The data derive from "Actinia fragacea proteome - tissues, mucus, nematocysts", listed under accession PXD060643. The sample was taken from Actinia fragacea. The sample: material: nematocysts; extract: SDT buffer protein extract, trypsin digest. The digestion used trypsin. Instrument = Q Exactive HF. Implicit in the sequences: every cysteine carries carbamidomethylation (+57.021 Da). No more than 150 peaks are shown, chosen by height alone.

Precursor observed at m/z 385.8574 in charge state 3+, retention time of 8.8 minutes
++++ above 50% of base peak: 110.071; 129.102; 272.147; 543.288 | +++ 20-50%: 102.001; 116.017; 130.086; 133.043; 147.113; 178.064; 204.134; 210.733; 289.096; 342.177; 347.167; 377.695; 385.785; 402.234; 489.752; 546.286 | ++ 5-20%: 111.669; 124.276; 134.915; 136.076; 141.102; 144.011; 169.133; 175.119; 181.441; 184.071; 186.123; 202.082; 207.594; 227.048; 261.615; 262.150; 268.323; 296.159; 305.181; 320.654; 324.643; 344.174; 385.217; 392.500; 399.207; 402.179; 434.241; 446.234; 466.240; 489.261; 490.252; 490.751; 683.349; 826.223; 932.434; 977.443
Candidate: CQLAHGSPTGK - 0.99
Modifications: only the fixed ones | Molecular formula: C47H78N16O16S | Matched intensity: 51% | Cleavages seen: 9 of 10 | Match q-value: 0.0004 | Neutral mass: 1154.550 Da | Termini: one end was not made by the enzyme | Residues whose order the peaks leave open: C1-Q2
Annotated peaks:
110.07 Imm-H
129.10 y1-H2O
130.09 y1-NH3
133.04 a1
147.11 y1
186.12 y2-H2O
204.13 y2
289.10 b2
305.18 y3
342.18 y7²⁺
377.70 y8²⁺
402.18 b3
402.23 y4
434.24 y9²⁺
489.26 y5
489.75 y10-NH3²⁺
490.25 y10-NH3²⁺ iso1
490.75 y10-NH3²⁺ iso2
546.29 y6
683.35 y7